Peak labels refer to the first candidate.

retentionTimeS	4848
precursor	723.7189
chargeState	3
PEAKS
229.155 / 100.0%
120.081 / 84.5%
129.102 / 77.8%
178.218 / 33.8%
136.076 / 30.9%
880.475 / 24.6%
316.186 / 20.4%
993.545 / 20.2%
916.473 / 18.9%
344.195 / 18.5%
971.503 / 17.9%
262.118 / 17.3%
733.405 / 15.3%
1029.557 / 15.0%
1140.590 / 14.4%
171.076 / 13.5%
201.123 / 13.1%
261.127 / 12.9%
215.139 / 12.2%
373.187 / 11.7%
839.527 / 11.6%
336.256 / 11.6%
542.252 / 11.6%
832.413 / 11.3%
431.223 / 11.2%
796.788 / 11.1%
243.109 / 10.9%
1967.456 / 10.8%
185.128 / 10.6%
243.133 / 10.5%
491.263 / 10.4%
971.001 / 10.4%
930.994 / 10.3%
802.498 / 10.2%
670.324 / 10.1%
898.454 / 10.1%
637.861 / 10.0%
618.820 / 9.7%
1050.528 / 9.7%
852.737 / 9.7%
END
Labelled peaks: 120.081 (imm. F), 215.139 (int. IE-CO), 229.155 (y2), 243.109 (int. QN), 243.133 (int. IE), 261.127 (int. LM[+15.9949]), 262.118 (b2), 316.186 (y3), 344.195 (int. PFV), 373.187 (b3-NH3), 431.223 (int. NTKS), 491.263 (int. PFVF), 733.405 (b6), 880.475 (b7), 916.473 (y8), 971.001 (b16++), 971.503 (b16++ isotope), 1029.557 (y9), 1140.590 (b9)
Match: FNKPFVFLM[+15.9949]IEQNTKSPL
Assignment confidence: probable, 90%
Also possible: -
Modified residues: oxidation on M9 | Chemical formula: C102H157N23O27S | Calculated monoisotopic mass: 2168.1340 Da | Matched intensity: 56% | Source protein: Alpha-1-antitrypsin (SERPINA1, P01009) | Residues: 390-407 | Taxon: Homo sapiens | Observed mass: 2168.135 Da | Order not shown by the fragments: F1-N2, K3-V6, L8-M9, E11-K15, P17-L18

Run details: Sample species: Homo sapiens. Recorded for this sample: extract: HLA-I bound peptides (immunoprecipitation). Measurement was carried out with no protease digestion. The mass spectrometer used was Orbitrap Fusion Lumos, with HCD as the fragmentation method.